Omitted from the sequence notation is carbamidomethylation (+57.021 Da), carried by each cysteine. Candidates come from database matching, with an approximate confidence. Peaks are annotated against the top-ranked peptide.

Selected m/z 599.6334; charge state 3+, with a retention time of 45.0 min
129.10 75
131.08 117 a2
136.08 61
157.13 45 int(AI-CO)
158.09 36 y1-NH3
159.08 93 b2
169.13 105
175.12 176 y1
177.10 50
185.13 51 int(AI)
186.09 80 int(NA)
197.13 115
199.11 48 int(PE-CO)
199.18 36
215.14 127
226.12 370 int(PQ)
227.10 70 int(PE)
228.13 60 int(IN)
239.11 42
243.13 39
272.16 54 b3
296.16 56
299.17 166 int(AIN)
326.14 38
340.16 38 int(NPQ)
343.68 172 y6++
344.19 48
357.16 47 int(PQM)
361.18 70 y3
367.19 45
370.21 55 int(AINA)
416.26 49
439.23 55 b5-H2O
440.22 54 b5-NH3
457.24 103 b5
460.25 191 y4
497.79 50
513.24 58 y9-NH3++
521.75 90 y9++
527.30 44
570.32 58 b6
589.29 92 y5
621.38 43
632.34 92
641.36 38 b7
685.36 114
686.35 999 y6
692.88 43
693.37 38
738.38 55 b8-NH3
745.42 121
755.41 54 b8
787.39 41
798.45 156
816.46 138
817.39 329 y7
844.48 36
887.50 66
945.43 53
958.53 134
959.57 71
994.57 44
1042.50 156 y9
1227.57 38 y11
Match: SAINAIANPQMPEVGER
Confidence in the match: strong, 90%
Mods: none
Formula: C75H125N23O26S
Theoretical neutral mass: 1795.8887 Da
Precursor error: -5.7 ppm
Intensity explained: 65%
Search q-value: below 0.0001
Organism: Frankia alni
Neutral mass: 1795.878 Da
Residues the ladder does not order: S1-A2, N4-A5, P9-Q10, G15-E16

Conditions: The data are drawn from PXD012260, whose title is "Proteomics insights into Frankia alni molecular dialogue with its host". The sample was sourced from Frankia alni ACN14a. The sample: strain: ACN14a. Cleaved with trypsin. Which instrument? Q Exactive.